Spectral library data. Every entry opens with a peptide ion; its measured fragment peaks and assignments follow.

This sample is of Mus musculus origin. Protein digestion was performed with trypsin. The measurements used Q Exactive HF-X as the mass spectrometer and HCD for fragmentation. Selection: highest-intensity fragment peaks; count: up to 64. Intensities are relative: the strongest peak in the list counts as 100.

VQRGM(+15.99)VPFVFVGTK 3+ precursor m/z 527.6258
	110.072[15]
	120.081[42] = imm(F)
	129.103[52] = y1-H2O
	130.086[17] = y1-NH3
	136.075[21]
	143.118[20]
	147.112[26] = y1
	157.061[9]
	175.118[10]
	187.144[40]
	201.123[10]
	210.911[8]
	217.133[43] = int(PF-CO)
	219.149[24] = int(FV-CO)
	245.128[37] = int(PF)
	247.144[25] = int(FV)
	248.160[21] = y2
	248.653[46]
	262.650[63]
	294.650[54] = b5++
	298.187[29]
	301.187[19]
	305.183[54] = y3
	312.183[14]
	330.187[63]
	343.174[11]
	344.193[31] = int(VPF)
	374.221[15]
	379.215[11]
	392.710[10] = b7++
	404.250[49] = y4
	441.263[10]
	447.757[39] = y8++
	471.930[12]
	476.257[11]
	489.225[18] = int(QRGM(+15.99))
	491.257[16]
	495.288[14]
	496.297[18]
	524.289[18] = b5-CH4SO
	551.318[55] = y5
	560.297[18] = a5
	588.292[100] = b5
	595.366[14]
	623.362[16] = b6-CH4SO
	650.383[63] = y6
	658.864[15]
	659.363[70] = a6
	687.360[75] = b6
	688.355[24]
	707.394[12]
	741.395[9] = y13++
	797.455[51] = y7
	894.506[87] = y8
	931.487[19] = b8
P(correct): 99%

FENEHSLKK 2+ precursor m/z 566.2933
	84.081[42] = imm(K-NH3)
	86.097[5] = imm(L/I)
	102.055[5] = imm(E)
	104.823[4]
	110.072[8] = imm(H)
	120.081[100] = imm(F)
	129.102[97] = y1-H2O
	130.087[28] = y1-NH3
	147.113[49] = y1
	175.635[4]
	186.091[6]
	197.128[21]
	198.518[5]
	216.656[19]
	216.682[15]
	232.474[4]
	239.150[10]
	240.134[15]
	242.187[7] = int(LK)
	244.091[5] = int(EN)
	249.123[60] = a2
	257.161[5]
	257.195[5] = y2-H2O
	264.273[4]
	275.207[13] = y2
	277.118[23] = b2
	302.797[8]
	310.212[32]
	327.240[6]
	353.217[26]
	370.244[6]
	376.202[4]
	381.149[5] = int(NEH)
	391.160[6] = b3
	393.285[5]
	419.726[6] = y7-NH3++
	428.237[14] = y7++
	438.267[6]
	442.716[5]
	466.304[12]
	468.180[5] = int(NEHS)
	475.322[12] = y4
	483.752[15] = y8-H2O++
	492.758[15] = y8++
	520.359[6]
	521.347[5]
	548.363[22]
	549.343[28]
	557.288[9] = precursor-H2O++
	557.784[12] = precursor-NH3++
	612.379[15] = y5
	629.267[7] = a5
	657.266[10] = b5
	682.319[5]
	709.359[5]
	726.276[6] = b6-H2O
	744.285[7] = b6
	855.473[26] = y7
	856.465[10]
	857.373[7] = b7
	966.514[6]
	984.508[9] = y8
P(correct): 99%

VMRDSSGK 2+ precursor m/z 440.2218
	70.066[28]
	72.082[27] = imm(V)
	84.045[17]
	84.082[85] = imm(K-NH3)
	86.097[4]
	101.071[5]
	102.055[14]
	112.088[13] = imm(R-NH3)
	113.071[5]
	115.087[10]
	116.071[4]
	129.067[13]
	129.103[100] = y1-H2O
	130.087[40] = y1-NH3
	136.076[6]
	141.103[5]
	147.113[37] = y1
	155.118[7]
	158.093[9]
	169.098[5]
	175.119[47]
	186.124[13] = y2-H2O
	187.108[5] = y2-NH3
	203.122[15] = a2
	204.135[24] = y2
	212.103[4]
	217.467[5]
	217.508[5]
	217.531[10]
	226.119[7]
	240.098[11]
	286.151[4]
	303.179[12]
	311.675[4]
	316.148[4]
	358.190[5]
	358.677[4]
	362.147[4]
	366.698[8]
	367.191[9]
	375.705[62]
	378.198[10] = y4
	379.173[4]
	384.672[5]
	390.688[6] = y7++
	393.188[4]
	396.201[5]
	401.697[7]
	410.211[4]
	414.203[6]
	422.708[9]
	423.198[4]
	430.255[5]
	431.221[52] = precursor-H2O++
	431.716[36]
	466.240[16]
	502.246[9] = b4
	648.308[6]
	658.296[4] = b6-H2O
	676.304[6] = b6
	705.330[9]
	733.330[10] = b7
	751.336[7]
	780.378[4]
P(correct): 95%

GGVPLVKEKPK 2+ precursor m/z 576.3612
	84.045[6] = imm(E-H2O)
	84.081[46] = imm(K-NH3)
	86.097[12] = imm(L/I)
	88.040[6]
	91.058[9]
	101.071[13]
	110.071[13]
	115.086[6]
	120.080[5]
	129.102[100] = y1-H2O
	130.086[15] = y1-NH3
	136.075[11]
	141.066[8]
	143.118[6]
	147.112[23] = y1
	159.076[16]
	175.119[8]
	183.148[12]
	186.124[9] = a3
	187.072[28]
	200.103[11]
	209.091[10]
	211.143[17]
	214.119[9] = b3
	218.150[12]
	221.084[14]
	226.118[19]
	239.093[24]
	243.146[6]
	244.129[6]
	244.165[20] = y2
	257.123[8]
	258.108[10]
	261.155[15]
	283.174[9]
	285.009[18]
	299.061[23]
	355.069[100]
	373.080[9]
	393.656[6]
	408.220[6]
	408.692[6]
	415.037[12]
	418.993[10]
	438.210[10]
	460.799[22] = y8-H2O++
	465.713[6]
	467.196[6]
	469.805[88] = y8++
	527.240[6]
	543.717[7]
	567.349[8] = precursor-H2O++
	567.772[8]
	629.398[12] = y5
	637.303[9]
	695.440[7] = int(PLVKEK)
	696.321[6]
	728.462[16] = y6
	747.350[12]
	748.335[9]
	765.360[10]
	841.544[7] = y7
	938.591[18] = y8
	964.458[5]
P(correct): 99%